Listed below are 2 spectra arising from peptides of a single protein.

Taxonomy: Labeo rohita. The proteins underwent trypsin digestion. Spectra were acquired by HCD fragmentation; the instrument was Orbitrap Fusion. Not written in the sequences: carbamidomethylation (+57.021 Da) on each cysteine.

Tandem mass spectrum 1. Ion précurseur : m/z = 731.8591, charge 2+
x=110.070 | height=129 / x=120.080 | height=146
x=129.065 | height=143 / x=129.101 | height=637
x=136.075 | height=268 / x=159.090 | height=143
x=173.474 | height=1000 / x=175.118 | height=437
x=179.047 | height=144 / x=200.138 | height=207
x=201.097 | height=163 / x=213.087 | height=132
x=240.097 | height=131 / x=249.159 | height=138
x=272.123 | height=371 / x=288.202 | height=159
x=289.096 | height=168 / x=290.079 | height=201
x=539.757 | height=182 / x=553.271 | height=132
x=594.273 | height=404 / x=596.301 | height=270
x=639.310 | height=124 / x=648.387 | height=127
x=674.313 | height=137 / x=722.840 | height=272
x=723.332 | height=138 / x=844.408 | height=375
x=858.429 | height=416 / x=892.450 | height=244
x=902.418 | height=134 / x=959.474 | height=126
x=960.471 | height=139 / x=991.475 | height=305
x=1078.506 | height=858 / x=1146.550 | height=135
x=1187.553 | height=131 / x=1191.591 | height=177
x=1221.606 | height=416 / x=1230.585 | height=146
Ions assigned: 110.070: immonium H, 120.080: immonium F, 175.118: y1, 272.123: b3, 539.757: y9²⁺, 596.301: y10²⁺, 844.408: y7, 991.475: y8, 1078.506: y9, 1191.591: y10
Top hit: GDVISFIHSNSMR
Match confidence: confident

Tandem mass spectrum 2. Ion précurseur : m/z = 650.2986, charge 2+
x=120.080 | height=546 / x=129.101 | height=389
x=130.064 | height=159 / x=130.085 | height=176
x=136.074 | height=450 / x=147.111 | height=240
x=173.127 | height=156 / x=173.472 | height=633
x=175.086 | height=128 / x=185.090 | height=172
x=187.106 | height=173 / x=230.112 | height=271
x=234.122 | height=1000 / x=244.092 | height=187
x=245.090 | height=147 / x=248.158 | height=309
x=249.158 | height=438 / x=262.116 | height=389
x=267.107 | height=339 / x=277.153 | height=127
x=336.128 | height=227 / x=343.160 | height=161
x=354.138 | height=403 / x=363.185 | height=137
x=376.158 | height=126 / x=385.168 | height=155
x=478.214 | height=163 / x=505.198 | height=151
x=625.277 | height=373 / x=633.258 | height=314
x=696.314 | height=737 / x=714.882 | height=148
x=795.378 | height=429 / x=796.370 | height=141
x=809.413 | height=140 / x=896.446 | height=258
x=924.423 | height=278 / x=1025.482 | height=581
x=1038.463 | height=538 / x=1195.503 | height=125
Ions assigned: 120.080: immonium F, 129.101: y1-H2O, 130.085: y1-NH3, 147.111: y1, 234.122: a2, 244.092: int(NE), 245.090: b2-NH3, 248.158: y2, 262.116: b2, 343.160: int(NEV), 363.185: y3, 376.158: b3, 478.214: y4, 505.198: b4, 625.277: y5, 696.314: y6, 795.378: y7, 924.423: y8, 1038.463: y9
Top hit: NFNEVAFDDTK
Match confidence: confident

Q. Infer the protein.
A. Protein disulfide-isomerase (H4Q32_005533, A0ABQ8N100).

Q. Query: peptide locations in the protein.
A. GDVISFIHSNSMR (267-279), NFNEVAFDDTK (419-429).

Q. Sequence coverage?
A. Out of 587 residues, 24; that is 4%.